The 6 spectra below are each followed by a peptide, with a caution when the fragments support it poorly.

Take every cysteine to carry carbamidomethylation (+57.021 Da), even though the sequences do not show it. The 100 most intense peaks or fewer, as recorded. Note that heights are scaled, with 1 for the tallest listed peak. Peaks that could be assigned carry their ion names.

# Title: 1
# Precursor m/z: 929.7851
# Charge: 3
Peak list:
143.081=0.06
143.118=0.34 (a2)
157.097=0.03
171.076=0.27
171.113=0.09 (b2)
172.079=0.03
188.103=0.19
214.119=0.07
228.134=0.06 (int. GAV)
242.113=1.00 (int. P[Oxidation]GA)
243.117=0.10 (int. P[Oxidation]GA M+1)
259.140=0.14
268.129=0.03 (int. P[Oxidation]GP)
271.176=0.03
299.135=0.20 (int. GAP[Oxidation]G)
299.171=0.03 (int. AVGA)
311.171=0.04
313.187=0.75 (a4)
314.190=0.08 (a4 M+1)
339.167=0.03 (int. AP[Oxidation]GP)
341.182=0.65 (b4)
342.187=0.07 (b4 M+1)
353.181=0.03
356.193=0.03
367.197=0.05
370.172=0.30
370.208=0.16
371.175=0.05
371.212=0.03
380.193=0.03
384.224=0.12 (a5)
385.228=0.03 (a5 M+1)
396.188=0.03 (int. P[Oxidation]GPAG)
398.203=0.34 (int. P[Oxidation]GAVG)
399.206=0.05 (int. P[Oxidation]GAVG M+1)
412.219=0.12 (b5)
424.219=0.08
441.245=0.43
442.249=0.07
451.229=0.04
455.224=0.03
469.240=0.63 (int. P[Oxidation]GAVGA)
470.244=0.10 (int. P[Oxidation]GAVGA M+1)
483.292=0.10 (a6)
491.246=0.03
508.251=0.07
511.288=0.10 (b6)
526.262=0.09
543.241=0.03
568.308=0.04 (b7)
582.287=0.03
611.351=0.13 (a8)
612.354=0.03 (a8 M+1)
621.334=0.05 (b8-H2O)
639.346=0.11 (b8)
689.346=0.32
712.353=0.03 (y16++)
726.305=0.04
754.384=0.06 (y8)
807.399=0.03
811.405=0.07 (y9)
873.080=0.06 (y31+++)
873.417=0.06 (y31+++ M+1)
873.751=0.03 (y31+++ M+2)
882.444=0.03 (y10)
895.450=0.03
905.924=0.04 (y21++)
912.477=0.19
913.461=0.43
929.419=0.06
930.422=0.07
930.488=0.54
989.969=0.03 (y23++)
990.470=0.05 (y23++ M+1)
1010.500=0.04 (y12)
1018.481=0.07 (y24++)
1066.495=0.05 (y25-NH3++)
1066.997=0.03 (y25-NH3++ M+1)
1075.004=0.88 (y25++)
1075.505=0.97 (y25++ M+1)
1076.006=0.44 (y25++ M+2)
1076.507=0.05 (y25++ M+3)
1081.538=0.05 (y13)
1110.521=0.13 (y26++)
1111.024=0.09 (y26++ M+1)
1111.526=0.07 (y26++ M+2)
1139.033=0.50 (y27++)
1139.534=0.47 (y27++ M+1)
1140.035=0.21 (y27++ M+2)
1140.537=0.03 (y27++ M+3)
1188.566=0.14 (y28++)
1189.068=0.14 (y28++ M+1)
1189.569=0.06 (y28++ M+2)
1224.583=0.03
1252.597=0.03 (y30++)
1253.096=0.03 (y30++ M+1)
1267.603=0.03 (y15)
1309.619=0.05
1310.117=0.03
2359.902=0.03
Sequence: GIP[Oxidation]GAVGAP[Oxidation]GPAGASGDRGEAGAAGP[Oxidation]SGPAGPR
Certainty: 50%
Could also be: GIP[Oxidation]GAVGAP[Oxidation]GPAGASGDRGEAGAAGPSGPAGP[Oxidation]R, probability 25%; something else, probability 25%

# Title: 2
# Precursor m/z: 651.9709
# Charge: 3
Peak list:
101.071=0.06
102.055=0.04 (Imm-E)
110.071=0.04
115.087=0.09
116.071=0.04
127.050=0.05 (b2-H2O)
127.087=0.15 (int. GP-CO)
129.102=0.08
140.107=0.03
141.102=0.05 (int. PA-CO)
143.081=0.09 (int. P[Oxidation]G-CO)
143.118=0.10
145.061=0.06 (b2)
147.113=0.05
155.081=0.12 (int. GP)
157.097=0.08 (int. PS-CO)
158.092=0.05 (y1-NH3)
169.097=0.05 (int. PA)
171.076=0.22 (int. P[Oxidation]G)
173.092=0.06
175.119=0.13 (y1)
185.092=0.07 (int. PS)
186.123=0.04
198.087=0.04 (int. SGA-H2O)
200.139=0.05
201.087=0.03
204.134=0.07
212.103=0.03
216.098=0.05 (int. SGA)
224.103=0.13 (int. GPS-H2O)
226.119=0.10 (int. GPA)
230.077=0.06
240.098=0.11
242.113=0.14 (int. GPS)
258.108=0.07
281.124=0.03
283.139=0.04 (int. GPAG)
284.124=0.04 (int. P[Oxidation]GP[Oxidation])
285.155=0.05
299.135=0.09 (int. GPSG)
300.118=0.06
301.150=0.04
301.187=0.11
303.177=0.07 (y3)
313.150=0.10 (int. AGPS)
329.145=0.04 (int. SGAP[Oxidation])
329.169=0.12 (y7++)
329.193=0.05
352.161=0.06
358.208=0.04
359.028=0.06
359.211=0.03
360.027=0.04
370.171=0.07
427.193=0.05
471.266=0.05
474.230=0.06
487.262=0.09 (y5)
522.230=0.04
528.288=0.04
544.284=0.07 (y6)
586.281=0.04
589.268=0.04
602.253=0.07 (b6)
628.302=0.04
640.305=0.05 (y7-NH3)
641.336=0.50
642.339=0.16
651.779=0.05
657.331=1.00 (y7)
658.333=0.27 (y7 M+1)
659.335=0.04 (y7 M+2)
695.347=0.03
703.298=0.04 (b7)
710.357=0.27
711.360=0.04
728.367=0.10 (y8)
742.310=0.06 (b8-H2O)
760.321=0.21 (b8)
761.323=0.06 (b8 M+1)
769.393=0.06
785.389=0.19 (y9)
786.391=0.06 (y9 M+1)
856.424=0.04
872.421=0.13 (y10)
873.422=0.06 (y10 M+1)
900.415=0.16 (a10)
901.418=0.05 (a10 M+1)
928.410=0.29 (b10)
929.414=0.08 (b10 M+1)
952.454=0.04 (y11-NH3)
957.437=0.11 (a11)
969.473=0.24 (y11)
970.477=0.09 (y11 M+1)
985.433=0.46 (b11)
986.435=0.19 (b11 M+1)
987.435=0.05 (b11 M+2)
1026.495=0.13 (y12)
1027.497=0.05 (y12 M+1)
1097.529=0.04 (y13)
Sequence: SGDRGETGPAGPSGAP[Oxidation]GP[Oxidation]AGAR
Certainty: 75%
Could also be: something else, probability 25%

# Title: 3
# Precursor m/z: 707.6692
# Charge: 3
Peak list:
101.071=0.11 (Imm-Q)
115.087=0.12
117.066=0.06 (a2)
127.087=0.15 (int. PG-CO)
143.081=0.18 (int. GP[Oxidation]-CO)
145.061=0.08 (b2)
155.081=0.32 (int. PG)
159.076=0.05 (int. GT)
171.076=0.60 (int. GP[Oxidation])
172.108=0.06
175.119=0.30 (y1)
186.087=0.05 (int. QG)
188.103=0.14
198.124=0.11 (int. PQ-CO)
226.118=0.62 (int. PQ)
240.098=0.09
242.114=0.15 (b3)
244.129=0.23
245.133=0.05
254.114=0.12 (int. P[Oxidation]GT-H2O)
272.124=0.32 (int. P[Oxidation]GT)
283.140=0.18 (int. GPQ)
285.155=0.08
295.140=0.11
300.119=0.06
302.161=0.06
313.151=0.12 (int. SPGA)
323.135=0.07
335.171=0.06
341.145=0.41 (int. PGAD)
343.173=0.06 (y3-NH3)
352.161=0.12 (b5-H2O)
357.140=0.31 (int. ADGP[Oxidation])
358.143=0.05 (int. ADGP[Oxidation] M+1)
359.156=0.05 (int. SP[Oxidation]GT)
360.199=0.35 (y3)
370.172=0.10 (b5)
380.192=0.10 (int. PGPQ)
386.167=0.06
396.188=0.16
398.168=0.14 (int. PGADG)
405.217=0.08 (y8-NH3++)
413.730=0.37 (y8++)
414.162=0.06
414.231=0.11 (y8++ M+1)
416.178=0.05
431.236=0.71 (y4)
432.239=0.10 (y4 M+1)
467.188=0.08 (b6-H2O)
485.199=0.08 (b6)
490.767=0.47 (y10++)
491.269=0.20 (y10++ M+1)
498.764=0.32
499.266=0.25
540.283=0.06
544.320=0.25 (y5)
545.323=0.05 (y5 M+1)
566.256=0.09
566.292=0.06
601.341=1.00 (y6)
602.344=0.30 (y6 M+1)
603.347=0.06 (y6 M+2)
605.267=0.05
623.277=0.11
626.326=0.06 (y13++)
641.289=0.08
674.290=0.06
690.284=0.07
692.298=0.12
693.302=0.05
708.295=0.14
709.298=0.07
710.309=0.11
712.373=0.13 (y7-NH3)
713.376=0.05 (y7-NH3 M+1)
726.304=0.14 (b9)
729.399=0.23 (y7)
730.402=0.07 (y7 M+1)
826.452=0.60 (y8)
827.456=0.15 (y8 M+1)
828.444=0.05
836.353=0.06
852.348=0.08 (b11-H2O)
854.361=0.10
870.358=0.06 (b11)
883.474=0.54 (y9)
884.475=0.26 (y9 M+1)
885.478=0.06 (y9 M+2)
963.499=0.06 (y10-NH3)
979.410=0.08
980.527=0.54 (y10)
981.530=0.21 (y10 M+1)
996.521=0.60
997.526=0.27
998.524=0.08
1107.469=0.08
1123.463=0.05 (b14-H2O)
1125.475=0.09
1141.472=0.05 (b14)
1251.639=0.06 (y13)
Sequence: GSPGADGP[Oxidation]AGSP[Oxidation]GTPGPQGIAGQR
Certainty: 50%
Could also be: GSP[Oxidation]GADGPAGSP[Oxidation]GTPGPQGIAGQR, probability 15%; GSPGADGPAGSP[Oxidation]GTP[Oxidation]GPQGIAGQR, probability 5%; something else, probability 30%

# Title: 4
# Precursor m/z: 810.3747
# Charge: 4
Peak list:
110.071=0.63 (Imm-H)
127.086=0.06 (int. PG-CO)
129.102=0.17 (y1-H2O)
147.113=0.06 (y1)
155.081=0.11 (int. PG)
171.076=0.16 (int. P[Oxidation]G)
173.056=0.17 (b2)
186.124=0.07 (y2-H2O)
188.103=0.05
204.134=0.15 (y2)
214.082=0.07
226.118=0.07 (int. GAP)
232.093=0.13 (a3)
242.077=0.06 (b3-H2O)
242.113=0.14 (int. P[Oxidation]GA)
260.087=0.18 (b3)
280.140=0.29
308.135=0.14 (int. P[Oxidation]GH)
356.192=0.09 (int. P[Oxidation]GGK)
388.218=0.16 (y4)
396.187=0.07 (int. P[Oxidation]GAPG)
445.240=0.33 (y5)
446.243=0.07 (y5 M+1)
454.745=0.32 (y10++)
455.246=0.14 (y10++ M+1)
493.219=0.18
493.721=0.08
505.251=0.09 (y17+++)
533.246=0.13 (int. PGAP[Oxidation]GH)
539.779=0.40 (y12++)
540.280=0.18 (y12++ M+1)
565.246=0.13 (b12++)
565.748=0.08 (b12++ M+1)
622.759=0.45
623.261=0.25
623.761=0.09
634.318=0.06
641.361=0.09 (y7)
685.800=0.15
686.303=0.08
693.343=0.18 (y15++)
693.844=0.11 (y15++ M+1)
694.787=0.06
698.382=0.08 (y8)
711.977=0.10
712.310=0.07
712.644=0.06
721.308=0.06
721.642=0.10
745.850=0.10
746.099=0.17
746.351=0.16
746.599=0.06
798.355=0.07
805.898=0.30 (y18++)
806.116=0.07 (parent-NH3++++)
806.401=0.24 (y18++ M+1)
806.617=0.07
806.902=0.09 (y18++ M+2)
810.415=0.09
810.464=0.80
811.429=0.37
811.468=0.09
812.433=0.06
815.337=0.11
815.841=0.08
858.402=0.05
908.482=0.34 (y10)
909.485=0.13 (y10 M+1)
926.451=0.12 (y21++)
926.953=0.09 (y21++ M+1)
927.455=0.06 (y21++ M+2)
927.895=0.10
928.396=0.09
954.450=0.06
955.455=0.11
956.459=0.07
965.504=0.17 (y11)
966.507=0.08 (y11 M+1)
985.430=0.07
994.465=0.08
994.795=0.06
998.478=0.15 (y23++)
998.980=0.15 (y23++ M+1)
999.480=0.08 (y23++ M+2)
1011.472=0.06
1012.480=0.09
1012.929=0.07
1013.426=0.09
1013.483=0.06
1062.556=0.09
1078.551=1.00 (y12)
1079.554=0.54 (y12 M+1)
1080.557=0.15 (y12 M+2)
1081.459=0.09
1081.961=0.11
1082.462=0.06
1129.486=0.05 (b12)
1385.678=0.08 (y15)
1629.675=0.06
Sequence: DGSP[Oxidation]GGKGDRGENGSP[Oxidation]GAPGAP[Oxidation]GHP[Oxidation]GPP[Oxidation]GPVGPSGK
Certainty: 70%
Could also be: something else, probability 30%

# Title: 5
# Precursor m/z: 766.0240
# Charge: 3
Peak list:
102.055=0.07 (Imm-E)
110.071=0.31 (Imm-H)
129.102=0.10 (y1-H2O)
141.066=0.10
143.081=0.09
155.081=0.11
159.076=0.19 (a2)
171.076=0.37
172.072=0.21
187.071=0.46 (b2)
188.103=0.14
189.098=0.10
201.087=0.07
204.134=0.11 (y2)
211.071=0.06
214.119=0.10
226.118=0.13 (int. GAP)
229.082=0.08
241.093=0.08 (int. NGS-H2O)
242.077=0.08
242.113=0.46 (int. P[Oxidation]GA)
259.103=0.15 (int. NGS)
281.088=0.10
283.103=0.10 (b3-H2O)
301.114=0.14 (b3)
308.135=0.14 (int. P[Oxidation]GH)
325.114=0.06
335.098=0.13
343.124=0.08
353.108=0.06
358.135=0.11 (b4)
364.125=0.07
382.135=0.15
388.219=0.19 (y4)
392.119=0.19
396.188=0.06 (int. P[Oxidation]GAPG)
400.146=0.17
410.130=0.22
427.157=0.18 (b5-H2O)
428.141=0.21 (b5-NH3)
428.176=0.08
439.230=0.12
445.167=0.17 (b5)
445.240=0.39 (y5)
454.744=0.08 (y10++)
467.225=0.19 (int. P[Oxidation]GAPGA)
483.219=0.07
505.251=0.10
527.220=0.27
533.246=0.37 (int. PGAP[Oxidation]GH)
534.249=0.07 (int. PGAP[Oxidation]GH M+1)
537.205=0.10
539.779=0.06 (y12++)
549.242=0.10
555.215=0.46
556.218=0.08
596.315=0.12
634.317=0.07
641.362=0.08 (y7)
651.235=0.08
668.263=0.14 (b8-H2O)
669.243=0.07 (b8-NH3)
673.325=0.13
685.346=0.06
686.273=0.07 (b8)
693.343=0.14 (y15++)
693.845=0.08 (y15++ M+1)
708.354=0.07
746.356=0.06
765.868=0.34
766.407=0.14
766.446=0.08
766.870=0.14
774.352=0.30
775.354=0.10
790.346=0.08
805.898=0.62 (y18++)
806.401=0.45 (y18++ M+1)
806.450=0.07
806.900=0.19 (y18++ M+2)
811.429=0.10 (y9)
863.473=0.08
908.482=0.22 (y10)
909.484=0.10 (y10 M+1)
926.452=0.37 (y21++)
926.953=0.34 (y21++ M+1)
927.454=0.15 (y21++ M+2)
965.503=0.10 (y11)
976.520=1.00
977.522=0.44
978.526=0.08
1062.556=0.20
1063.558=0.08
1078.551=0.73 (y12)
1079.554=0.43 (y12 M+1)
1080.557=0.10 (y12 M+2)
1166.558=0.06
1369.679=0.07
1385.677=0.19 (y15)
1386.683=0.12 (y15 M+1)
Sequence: GENGSP[Oxidation]GAPGAP[Oxidation]GHP[Oxidation]GPP[Oxidation]GPVGP[Oxidation]AGK
Certainty: 65%
Could also be: GENGSP[Oxidation]GAP[Oxidation]GAPGHP[Oxidation]GPP[Oxidation]GPVGP[Oxidation]AGK, probability 5%; something else, probability 30%

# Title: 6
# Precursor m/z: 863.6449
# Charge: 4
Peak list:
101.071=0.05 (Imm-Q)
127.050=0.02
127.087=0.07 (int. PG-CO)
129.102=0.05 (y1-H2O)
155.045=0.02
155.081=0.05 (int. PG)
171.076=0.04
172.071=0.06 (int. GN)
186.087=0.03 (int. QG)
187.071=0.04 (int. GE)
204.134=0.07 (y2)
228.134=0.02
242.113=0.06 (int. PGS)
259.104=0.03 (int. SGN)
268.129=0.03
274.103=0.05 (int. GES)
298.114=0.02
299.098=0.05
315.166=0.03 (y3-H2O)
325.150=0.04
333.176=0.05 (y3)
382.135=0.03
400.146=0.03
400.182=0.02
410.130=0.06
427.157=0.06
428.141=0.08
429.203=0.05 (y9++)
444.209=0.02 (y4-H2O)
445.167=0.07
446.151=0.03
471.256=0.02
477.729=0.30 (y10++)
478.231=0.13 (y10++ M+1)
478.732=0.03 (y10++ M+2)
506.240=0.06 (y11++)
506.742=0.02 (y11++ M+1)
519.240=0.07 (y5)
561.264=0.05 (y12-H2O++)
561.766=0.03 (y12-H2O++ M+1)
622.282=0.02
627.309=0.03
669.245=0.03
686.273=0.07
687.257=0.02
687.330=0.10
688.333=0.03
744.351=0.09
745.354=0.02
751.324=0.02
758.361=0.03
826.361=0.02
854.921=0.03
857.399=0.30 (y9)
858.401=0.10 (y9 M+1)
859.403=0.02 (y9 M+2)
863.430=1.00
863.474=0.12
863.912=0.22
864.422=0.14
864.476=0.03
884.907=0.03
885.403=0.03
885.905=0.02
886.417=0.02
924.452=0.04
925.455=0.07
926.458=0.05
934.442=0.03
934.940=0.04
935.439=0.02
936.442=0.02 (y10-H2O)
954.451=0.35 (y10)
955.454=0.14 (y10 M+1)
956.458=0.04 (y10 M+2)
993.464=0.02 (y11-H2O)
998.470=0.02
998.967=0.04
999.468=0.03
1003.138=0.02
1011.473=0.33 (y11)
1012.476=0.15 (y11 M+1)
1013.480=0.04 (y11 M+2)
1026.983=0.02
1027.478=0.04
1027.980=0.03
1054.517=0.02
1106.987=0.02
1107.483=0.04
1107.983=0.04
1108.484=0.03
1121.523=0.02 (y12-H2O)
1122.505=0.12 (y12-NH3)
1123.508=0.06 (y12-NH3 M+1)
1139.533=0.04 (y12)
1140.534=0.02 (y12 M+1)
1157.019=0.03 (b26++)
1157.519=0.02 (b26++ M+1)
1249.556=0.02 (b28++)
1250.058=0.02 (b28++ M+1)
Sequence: GLVGEPGPAGSKGESGNKGEPGSAGPQGPPGPSGEEGK and a calcium ion in place of two protons (+37.947 Da), position not fixed by the fragments
Certainty: 40%
Could also be: something else, probability 60%

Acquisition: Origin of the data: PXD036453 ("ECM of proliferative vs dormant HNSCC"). Species in the dataset: Homo sapiens and Mus musculus. The study characterizes the extracellular matrix composition of proliferative versus dormant head and neck squamous cell carcinoma (HEp3) xenografts to identify ECM niche components that instruct tumor cell dormancy. Tumors were decellularized to enrich insoluble ECM proteins, which were analysed by label-free proteomics. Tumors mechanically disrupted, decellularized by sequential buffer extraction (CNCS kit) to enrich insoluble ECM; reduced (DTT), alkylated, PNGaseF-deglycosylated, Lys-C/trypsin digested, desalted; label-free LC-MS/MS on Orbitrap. The protease used was trypsin. The spectra were recorded on LTQ Orbitrap Velos.